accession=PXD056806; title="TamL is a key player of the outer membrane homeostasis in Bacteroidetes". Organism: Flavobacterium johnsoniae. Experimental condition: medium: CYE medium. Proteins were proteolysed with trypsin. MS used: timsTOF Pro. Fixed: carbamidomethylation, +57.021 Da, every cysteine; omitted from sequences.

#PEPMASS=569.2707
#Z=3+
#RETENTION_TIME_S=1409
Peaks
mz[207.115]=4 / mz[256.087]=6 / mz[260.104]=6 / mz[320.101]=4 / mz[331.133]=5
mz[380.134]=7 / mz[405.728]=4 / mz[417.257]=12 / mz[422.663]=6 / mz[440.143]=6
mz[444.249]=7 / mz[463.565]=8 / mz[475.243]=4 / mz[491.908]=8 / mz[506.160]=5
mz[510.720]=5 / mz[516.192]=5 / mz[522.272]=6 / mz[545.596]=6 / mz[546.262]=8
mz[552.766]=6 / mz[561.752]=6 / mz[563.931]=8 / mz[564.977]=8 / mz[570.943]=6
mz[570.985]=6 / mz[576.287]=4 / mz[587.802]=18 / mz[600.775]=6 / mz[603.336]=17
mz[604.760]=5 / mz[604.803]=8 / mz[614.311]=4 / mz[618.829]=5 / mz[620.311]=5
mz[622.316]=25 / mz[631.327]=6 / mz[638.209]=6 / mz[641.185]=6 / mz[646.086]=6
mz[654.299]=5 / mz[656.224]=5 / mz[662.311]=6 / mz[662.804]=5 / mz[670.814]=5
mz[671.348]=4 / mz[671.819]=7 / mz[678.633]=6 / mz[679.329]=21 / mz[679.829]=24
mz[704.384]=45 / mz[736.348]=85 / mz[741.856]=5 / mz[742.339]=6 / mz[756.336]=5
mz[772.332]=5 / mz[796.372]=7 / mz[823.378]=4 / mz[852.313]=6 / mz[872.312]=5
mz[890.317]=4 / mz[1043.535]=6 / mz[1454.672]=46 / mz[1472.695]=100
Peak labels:
207.115  a2
417.257  y3
522.272  y8-NH3²⁺
545.596  y14³⁺
587.802  y10²⁺
603.336  y4
622.316  y11²⁺
670.814  y12-NH3²⁺
679.329  y12²⁺
679.829  y12²⁺ isotope
704.384  y5
872.312  b9-NH3
1043.535  y8-NH3
1454.672  y13-NH3
First choice: AYNNS[Dehydrated]GGENITWNRK - 90%
Modified residues: dehydration on S5; Chemical formula: C73H108N24O24; Backbone bonds with an ion: 7 of 14; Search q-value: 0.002; Source protein: SusC-like TonB-dependent receptor (Fjoh_0403, A5FMY7); Position in protein: 458-472; Precursor neutral mass: 1704.790 Da; Order not shown by the fragments: Y2-N3, G6-I10, N13-K15